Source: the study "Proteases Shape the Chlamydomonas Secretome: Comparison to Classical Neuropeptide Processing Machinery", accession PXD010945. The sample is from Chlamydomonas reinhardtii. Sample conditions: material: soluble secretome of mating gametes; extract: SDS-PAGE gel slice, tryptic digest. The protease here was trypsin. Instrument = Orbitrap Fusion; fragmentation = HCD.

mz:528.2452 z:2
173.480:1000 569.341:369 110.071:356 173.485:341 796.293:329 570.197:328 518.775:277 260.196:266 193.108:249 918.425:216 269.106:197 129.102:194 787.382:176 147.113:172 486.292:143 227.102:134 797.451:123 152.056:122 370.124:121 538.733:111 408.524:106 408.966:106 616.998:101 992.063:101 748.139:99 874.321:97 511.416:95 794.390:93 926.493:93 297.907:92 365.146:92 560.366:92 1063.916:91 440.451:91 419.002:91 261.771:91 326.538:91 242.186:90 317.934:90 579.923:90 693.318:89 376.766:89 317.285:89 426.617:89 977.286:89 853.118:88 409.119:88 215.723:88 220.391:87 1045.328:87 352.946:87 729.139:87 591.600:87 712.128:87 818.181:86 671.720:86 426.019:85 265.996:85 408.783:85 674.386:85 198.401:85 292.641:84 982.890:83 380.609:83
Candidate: HMDDAPELK - 99%
PTMs: none | Molecular formula: C44H70N12O16S | Theoretical neutral mass: 1054.4753 Da | Error: +0.5 ppm | Share of listed intensity explained: 27% | Protein: Glycerol-3-phosphate acyltransferase, chloroplastic (CHLRE_02g143000v5, A0A2K3E3Z9) | Order taken from the database: D3-A5, P6-E7
Labelled peaks:
mz,ion
147.113,y1
260.196,y2
486.292,y4
787.382,y7
918.425,y8
269.106,b2
570.197,b5
796.293,b7
129.102,y1-H2O
242.186,y2-H2O
110.071,imm H